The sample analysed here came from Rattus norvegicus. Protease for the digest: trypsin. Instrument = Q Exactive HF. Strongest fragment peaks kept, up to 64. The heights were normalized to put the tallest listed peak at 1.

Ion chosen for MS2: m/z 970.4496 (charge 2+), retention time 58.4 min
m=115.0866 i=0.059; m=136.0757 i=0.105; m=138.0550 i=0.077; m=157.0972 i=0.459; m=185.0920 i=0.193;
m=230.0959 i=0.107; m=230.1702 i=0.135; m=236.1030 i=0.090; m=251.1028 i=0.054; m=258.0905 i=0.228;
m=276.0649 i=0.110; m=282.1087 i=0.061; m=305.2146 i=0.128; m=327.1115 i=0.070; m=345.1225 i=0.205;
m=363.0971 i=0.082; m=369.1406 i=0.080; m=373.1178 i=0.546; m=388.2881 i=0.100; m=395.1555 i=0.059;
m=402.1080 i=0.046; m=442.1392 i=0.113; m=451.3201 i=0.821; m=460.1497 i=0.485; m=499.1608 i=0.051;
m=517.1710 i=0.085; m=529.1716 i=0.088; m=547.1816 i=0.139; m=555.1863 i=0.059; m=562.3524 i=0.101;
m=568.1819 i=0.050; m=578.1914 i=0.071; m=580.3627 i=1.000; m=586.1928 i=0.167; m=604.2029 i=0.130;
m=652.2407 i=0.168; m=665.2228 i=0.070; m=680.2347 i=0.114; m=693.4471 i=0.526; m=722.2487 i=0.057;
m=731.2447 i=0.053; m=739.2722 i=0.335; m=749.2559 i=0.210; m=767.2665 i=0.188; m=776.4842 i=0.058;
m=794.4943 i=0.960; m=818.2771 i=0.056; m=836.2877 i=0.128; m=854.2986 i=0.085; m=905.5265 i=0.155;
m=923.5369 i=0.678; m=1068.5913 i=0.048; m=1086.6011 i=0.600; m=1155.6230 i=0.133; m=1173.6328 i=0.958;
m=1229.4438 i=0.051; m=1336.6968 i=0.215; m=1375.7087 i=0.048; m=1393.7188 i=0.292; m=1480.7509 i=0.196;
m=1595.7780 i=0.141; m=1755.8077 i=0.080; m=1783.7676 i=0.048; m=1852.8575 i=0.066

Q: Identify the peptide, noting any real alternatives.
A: SPC[+57.0215]DSGYSYETIEK[+304.2071] (0.99)

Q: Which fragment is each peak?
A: 136.0757 immonium Y | 157.0972 a2 | 185.0920 b2 | 230.0959 int. PC[+57.0215]-28 | 251.1028 int. YS | 258.0905 int. PC[+57.0215] | 276.0649 int. C[+57.0215]D | 305.2146 intact tag | 327.1115 b3-18 | 345.1225 b3 | 363.0971 int. C[+57.0215]DS | 373.1178 int. PC[+57.0215]D | 395.1555 int. SGYS | 442.1392 b4-18 | 451.3201 y1 | 460.1497 b4 | 517.1710 int. PC[+57.0215]DSG | 529.1716 b5-18 | 547.1816 b5 | 562.3524 y2-18 | 580.3627 y2 | 586.1928 b6-18 | 604.2029 b6 | 680.2347 int. PC[+57.0215]DSGY | 693.4471 y3 | 739.2722 a7 | 749.2559 b7-18 | 767.2665 b7 | 776.4842 y4-18 | 794.4943 y4 | 836.2877 b8-18 | 854.2986 b8 | 905.5265 y5-18 | 923.5369 y5 | 1068.5913 y6-18 | 1086.6011 y6 | 1155.6230 y7-18 | 1173.6328 y7 | 1229.4438 b11-18 | 1336.6968 y8 | 1375.7087 y9-18 | 1393.7188 y9 | 1480.7509 y10 | 1595.7780 y11 | 1755.8077 y12 | 1852.8575 y13

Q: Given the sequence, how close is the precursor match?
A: Taking 970.4494 as the calculated m/z, the error equals +0.2 ppm.

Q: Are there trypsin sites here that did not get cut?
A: No site was missed.

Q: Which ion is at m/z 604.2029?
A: Ion b6 is the peak at m/z 604.2029: the first 6 residues (SPCDSG), charge 1+.

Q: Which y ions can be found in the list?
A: y1, y2, y3, y4, y5, y6, y7, y8, y9, y10, y11, y12 and y13.